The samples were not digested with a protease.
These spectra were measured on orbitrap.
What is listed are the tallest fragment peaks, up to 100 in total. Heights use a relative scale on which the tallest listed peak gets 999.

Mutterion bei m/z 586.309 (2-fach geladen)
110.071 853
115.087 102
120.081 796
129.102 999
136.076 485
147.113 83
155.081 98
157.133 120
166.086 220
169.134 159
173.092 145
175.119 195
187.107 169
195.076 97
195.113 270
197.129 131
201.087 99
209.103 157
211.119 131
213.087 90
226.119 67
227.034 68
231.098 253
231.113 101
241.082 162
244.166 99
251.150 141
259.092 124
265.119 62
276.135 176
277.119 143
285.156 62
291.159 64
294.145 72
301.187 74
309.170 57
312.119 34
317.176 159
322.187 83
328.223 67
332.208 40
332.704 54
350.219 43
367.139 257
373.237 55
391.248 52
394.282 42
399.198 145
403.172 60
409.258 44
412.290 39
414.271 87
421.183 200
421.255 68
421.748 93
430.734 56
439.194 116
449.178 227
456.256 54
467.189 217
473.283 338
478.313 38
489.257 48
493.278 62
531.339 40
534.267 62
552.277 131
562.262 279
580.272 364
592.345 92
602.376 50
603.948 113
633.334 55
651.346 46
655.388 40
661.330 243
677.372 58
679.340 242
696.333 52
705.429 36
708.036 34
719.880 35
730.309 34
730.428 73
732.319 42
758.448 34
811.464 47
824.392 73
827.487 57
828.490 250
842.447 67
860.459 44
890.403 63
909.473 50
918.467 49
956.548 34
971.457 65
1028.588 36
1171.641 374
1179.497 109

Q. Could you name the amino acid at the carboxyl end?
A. Phenylalanine (F)

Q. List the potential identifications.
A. EEAHLVKAQF [almost certain, 99%]

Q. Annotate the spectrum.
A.
110.071 Imm-H
120.081 Imm-F
166.086 y1
231.098 a2
241.082 b2-H2O
259.092 b2
276.135 y2-H2O
277.119 y2-NH3
294.145 y2
312.119 b3-H2O
322.187 internal AHL
350.219 internal HLV
412.290 internal LVKA
421.255 internal AHLV
421.748 y7²⁺
430.734 b8-H2O²⁺
439.194 a4
449.178 b4-H2O
467.189 b4
478.313 internal HLVK
493.278 y4
552.277 a5
562.262 b5-H2O
580.272 b5
592.345 y5
651.346 a6
661.330 b6-H2O
679.340 b6
705.429 y6
860.459 b8-H2O